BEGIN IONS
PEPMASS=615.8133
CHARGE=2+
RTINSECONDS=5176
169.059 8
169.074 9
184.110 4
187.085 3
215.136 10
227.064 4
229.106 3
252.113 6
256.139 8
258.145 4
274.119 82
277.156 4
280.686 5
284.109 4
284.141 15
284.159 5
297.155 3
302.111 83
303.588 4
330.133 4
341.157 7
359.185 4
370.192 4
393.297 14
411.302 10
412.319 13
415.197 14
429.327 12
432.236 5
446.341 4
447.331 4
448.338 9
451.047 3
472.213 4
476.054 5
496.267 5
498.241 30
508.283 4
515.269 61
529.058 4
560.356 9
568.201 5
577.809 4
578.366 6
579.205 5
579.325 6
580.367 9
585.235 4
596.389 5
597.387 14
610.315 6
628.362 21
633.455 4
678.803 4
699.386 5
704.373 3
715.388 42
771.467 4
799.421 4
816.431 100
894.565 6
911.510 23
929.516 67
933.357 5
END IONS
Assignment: DWLTSIPWGR
Certainty: 99%
Modified residues: none
Error: -5.9 ppm
Share of listed intensity explained: 64%
Bonds covered: 5 of 9
Observed mass: 1229.612 Da
Identified fragments: y4 = 515.269, y5 = 628.362, y6 = 715.388, y7 = 816.431, y8 = 929.516, b2 = 302.111, b3 = 415.197, y8-H2O = 911.510, b4-H2O = 498.241, a2 = 274.119, internal LT = 215.136, internal PWG = 341.157

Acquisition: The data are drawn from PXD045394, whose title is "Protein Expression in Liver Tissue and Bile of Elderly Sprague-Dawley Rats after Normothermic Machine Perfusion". Biological source: Rattus norvegicus. Recorded for this sample: strain: Sprague-Dawley; material: liver tissue. Peptides were produced with trypsin as the protease. MS used: impact II.